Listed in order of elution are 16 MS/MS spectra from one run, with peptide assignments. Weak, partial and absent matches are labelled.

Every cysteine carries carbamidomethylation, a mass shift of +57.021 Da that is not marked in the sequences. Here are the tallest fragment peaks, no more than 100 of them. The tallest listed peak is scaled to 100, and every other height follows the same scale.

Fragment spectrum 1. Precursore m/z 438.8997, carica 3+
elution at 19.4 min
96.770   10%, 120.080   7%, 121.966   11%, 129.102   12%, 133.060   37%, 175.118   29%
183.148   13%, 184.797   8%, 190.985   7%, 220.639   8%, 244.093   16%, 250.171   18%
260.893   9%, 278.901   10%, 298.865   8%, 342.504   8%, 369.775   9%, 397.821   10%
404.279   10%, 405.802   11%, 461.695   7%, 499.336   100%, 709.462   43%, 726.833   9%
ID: DQTCTPIPVKR
ID confidence: high, 90%
Fragment ions: 175.118 = y1, 244.093 = b2, 250.171 = y4^2, 499.336 = y4, 709.462 = y6

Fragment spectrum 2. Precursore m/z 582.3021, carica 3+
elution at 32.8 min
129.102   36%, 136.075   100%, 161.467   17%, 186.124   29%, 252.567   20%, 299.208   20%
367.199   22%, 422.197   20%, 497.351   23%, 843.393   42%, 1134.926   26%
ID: GKIVVYNQPYTDYGK
ID confidence: high, 90%
Fragment ions: 129.102 = y1-H2O, 136.075 = imm. Y, 186.124 = b2, 299.208 = b3, 367.199 = y3, 422.197 = y7^2, 497.351 = b5, 843.393 = y7

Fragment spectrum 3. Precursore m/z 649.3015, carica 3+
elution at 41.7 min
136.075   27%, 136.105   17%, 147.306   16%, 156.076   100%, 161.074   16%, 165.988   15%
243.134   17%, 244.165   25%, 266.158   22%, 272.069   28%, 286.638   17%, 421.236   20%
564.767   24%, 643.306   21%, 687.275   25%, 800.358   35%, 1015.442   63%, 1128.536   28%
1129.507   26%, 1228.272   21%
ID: QCLSSELLDACTFHKH
ID confidence: high, 90%
Fragment ions: 156.076 = y1, 243.134 = internal EL, 272.069 = b2-NH3, 421.236 = y3, 564.767 = y9^2, 643.306 = precursor-H2O^3, 687.275 = b6-H2O, 800.358 = b7-H2O, 1015.442 = y8, 1128.536 = y9

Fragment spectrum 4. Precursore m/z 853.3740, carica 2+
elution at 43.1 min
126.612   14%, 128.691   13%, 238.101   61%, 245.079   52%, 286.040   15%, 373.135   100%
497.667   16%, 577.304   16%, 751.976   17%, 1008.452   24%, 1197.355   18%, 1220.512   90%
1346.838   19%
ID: DEQIPDGMCIDVEGK
ID confidence: high, 90%
Fragment ions: 245.079 = b2, 373.135 = b3, 1008.452 = y9, 1220.512 = y11

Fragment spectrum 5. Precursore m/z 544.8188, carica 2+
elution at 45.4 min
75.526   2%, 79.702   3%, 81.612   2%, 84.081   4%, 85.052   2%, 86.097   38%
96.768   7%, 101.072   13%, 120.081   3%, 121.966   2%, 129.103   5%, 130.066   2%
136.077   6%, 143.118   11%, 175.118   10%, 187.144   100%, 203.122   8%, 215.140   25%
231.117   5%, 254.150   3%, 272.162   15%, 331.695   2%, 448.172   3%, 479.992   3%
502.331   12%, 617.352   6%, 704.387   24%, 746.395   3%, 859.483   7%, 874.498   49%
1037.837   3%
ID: ITGLTISDLR
ID confidence: high, 90%
Fragment ions: 86.097 = imm. L/I, 175.118 = y1, 187.144 = a2, 215.140 = b2, 254.150 = b3-H2O, 272.162 = b3, 704.387 = y6, 874.498 = y8

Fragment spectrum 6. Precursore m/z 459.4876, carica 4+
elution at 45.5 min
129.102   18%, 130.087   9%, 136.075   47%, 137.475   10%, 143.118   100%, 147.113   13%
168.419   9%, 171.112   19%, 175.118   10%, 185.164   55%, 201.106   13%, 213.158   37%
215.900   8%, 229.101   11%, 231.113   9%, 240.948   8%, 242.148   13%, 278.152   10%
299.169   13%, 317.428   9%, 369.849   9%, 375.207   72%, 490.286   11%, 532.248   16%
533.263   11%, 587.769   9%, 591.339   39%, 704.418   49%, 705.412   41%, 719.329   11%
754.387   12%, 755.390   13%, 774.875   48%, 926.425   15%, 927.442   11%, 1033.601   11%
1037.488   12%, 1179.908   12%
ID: VGLQINFHGDELHPMK
ID confidence: high, 90%
Fragment ions: 129.102 = a2, 130.087 = y1-NH3, 147.113 = y1, 278.152 = y2, 299.169 = internal GLQ, 375.207 = y3, 532.248 = y9^2, 754.387 = y6, 755.390 = b7-NH3, 774.875 = y13-NH3^2, 926.425 = y8

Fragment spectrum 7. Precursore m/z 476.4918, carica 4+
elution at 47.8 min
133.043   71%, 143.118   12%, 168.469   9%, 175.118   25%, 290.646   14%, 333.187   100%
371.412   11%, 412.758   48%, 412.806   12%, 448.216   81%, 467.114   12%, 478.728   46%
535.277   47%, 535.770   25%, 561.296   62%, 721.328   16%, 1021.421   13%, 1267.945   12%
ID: GLKHEDFELLCLDGTR
ID confidence: high, 90%
Fragment ions: 133.043 = imm. C(cam), 143.118 = a2, 175.118 = y1, 333.187 = y3, 448.216 = y4, 478.728 = b8^2, 535.277 = b9^2, 561.296 = y5, 721.328 = y6

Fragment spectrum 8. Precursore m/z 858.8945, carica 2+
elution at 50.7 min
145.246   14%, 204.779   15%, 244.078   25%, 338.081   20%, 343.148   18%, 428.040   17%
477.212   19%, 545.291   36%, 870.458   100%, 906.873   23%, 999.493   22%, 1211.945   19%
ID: CTVNGWEPEVPCLR
ID confidence: low, 60%
Fragment ions: 244.078 = b2-H2O, 343.148 = b3-H2O, 545.291 = y4, 870.458 = y7, 999.493 = y8

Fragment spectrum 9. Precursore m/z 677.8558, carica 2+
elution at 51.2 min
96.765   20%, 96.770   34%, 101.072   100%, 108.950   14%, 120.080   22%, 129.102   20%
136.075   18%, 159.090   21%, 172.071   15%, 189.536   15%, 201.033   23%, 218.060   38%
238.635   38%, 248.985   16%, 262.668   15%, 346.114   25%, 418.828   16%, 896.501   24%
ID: GCQLTLTFSISK
ID confidence: high, 90%
Fragment ions: 101.072 = imm. Q, 120.080 = imm. F, 129.102 = y1-H2O, 218.060 = b2, 346.114 = b3, 896.501 = y8

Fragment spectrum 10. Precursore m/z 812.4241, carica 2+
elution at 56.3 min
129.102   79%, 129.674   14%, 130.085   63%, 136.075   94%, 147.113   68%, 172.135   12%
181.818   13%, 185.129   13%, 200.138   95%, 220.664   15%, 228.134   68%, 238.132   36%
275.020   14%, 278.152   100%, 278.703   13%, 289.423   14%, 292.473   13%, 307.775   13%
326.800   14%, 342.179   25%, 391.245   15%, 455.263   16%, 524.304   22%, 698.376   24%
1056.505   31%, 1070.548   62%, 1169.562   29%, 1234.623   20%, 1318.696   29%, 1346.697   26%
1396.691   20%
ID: NINLLTMQGDYTLK
ID confidence: high, 90%
Fragment ions: 129.102 = y1-H2O, 130.085 = y1-NH3, 136.075 = imm. Y, 147.113 = y1, 200.138 = a2, 228.134 = b2, 342.179 = b3, 455.263 = b4, 524.304 = y4, 1056.505 = y9, 1396.691 = y12

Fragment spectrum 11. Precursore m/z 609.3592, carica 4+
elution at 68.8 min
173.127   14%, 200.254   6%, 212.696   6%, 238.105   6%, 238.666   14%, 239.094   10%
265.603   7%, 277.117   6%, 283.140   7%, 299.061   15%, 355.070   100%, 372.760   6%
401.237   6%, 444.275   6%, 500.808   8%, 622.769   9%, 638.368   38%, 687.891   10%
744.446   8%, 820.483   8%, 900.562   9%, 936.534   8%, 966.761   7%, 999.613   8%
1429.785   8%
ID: GAPPKIPGGATLVFEVELLKIER
ID confidence: low, 60%
Fragment ions: 283.140 = internal PGGA, 638.368 = y10^2, 687.891 = y11^2, 744.446 = y12^2, 900.562 = y7, 936.534 = b19-H2O^2, 999.613 = y8

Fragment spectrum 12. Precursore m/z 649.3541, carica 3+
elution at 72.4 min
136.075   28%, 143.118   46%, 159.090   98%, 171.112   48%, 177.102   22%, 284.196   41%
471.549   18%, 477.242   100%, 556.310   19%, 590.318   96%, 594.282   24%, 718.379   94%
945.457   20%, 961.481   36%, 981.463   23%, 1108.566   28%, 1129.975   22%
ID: AVIVVQDIFGWQLSNTR
ID confidence: high, 90%
Fragment ions: 143.118 = a2, 159.090 = imm. W, 171.112 = b2, 284.196 = b3, 477.242 = y4, 590.318 = y5, 718.379 = y6, 961.481 = y8, 1108.566 = y9

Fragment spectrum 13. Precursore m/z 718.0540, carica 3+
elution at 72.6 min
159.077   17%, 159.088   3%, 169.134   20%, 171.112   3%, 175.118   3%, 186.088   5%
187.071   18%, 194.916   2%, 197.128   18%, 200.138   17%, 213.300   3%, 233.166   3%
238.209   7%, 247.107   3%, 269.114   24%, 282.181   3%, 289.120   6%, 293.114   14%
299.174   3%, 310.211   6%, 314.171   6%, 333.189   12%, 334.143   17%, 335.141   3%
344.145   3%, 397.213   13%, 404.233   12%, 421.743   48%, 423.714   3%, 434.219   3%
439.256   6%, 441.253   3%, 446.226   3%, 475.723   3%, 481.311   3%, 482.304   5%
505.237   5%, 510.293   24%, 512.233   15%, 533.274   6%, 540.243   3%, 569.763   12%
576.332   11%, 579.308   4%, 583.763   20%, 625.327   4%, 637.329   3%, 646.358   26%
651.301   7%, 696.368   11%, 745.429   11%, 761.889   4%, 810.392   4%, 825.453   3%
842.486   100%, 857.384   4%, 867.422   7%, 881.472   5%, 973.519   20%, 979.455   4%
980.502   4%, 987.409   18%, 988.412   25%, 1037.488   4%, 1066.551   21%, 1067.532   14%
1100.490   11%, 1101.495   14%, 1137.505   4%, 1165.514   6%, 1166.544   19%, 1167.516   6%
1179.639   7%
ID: AKPALDDLGQGLMPVLEAWK
ID confidence: very high, 99%
Fragment ions: 200.138 = b2, 282.181 = internal PAL, 299.174 = internal LGQ, 310.211 = internal PVL, 314.171 = internal LEA, 333.189 = y2, 344.145 = internal LDD, 404.233 = y3, 421.743 = y7^2, 439.256 = internal PVLE, 441.253 = internal LMPV, 481.311 = b5, 510.293 = internal PVLEA, 512.233 = internal PALDD, 533.274 = y4, 579.308 = b6-NH3, 646.358 = y5, 696.368 = internal PVLEAW, 745.429 = y6, 825.453 = y7-NH3, 842.486 = y7, 881.472 = b9, 973.519 = y8, 1066.551 = b11, 1179.639 = b12

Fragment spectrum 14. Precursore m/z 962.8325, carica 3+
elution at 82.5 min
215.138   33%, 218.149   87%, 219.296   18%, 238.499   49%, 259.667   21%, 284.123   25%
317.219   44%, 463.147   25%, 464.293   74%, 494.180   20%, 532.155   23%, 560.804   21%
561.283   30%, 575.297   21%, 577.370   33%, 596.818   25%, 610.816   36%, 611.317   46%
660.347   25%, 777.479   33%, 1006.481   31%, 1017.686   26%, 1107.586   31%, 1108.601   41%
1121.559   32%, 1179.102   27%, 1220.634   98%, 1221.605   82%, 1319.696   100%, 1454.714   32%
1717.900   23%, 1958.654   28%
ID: TLNFNRPFMVVITDMDSQSILFVAK
ID confidence: high, 90%
Fragment ions: 215.138 = b2, 218.149 = y2, 317.219 = y3, 463.147 = internal TDMD, 464.293 = y4, 561.283 = b9^2, 577.370 = y5, 610.816 = b10^2, 611.317 = y11-NH3^2, 660.347 = b11^2, 777.479 = y7, 1107.586 = y10, 1121.559 = b9, 1220.634 = b10, 1221.605 = y11-NH3, 1319.696 = b11, 1454.714 = y13

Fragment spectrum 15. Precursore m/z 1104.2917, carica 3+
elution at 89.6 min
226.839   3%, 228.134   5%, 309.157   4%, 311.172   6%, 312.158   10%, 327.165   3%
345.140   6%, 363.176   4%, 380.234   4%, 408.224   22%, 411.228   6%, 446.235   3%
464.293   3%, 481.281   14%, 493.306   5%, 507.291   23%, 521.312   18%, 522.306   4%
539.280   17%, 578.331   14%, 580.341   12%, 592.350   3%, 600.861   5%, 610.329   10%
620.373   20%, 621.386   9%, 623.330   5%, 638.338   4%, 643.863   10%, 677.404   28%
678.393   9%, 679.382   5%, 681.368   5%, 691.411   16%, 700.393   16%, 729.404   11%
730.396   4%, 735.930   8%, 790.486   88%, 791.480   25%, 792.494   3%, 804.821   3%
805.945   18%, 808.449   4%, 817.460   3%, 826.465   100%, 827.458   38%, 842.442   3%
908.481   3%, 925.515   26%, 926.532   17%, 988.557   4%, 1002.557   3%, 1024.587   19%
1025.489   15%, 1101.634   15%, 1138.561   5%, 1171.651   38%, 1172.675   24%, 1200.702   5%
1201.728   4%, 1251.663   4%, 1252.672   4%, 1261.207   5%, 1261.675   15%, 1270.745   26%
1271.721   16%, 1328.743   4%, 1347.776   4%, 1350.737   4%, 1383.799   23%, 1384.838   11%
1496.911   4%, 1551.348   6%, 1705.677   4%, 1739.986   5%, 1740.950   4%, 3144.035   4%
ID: LPPNVVAVPDVVQAATGADILVFVVPHQFIGK
ID confidence: very high, 98%
Fragment ions: 228.134 = internal VQ, 309.157 = internal PPN, 311.172 = internal PNV, 312.158 = internal VPD, 345.140 = internal TGAD, 363.176 = internal PHQ, 408.224 = internal PPNV, 411.228 = internal VPDV, 464.293 = y4, 481.281 = internal PNVVA, 507.291 = internal PPNVV, 521.312 = b5, 539.280 = internal PDVVQ, 578.331 = internal PPNVVA, 592.350 = y5, 620.373 = b6, 623.330 = internal PHQFI, 691.411 = b7, 729.404 = y6, 790.486 = b8, 826.465 = y7, 908.481 = y8-NH3, 925.515 = y8, 1002.557 = b10, 1024.587 = y9, 1101.634 = b11, 1171.651 = y10, 1200.702 = b12, 1252.672 = y24-NH3^2, 1261.207 = y24^2, 1270.745 = y11, 1328.743 = b13, 1383.799 = y12, 1496.911 = y13, 1739.986 = y16

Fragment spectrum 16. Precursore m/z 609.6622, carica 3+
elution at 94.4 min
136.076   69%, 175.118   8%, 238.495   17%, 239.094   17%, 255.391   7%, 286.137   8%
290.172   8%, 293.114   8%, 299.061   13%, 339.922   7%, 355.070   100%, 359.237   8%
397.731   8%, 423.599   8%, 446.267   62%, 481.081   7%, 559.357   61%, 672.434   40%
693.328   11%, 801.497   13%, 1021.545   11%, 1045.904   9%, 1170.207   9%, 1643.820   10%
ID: MDIGLYLGYELLSAIR
ID confidence: high, 90%
Fragment ions: 136.076 = imm. Y, 175.118 = y1, 286.137 = internal DIG, 293.114 = internal YE, 359.237 = y3, 446.267 = y4, 559.357 = y5, 672.434 = y6, 693.328 = b6, 801.497 = y7

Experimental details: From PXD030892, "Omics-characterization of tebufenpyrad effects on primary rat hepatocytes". This sample is of Rattus norvegicus origin. Sample details: treatment: vehicle (DMSO); dose: 0 µM (1% DMSO); time: 24 h. Digestion: trypsin. For these measurements the instrument was Q Exactive.